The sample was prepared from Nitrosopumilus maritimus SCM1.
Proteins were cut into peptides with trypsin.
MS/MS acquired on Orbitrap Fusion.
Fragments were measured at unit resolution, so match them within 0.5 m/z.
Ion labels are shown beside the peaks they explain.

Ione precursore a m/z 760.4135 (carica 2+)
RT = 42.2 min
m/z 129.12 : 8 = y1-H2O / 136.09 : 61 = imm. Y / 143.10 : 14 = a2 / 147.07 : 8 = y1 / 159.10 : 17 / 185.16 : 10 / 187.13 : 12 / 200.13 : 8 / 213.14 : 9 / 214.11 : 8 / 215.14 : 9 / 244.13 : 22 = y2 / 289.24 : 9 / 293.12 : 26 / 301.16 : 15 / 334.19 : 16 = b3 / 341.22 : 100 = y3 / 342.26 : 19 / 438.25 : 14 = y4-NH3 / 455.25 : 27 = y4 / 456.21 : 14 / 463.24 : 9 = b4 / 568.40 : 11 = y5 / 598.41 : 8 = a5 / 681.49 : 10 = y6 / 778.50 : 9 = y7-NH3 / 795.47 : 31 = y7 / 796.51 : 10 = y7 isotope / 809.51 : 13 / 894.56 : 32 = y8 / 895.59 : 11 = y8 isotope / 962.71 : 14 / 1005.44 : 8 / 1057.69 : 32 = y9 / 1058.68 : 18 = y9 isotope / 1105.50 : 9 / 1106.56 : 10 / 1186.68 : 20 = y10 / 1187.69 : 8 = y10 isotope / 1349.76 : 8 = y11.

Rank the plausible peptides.
GLYEYVNLLNPPK (confident, 99%)